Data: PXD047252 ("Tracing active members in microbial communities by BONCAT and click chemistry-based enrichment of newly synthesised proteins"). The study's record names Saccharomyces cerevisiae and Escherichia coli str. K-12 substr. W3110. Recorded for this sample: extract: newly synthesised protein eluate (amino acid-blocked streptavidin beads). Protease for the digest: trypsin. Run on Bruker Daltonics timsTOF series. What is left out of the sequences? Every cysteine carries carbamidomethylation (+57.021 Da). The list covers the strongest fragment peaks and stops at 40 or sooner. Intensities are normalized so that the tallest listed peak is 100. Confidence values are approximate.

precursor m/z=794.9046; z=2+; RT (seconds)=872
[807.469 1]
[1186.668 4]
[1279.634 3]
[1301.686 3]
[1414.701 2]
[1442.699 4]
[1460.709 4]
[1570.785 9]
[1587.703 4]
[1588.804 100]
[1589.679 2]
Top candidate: ATDDHNKRVELYK
Assignment confidence: 90%
Mods: none; Error: -3.7 ppm; Share of listed intensity explained: 86%; Observed mass: 1587.795 Da
Marked peaks: 1588.80: parent; 1442.70: b12; 1186.67: y9; 1301.69: y10; 1279.63: b11; 1414.70: a12; 807.47: y6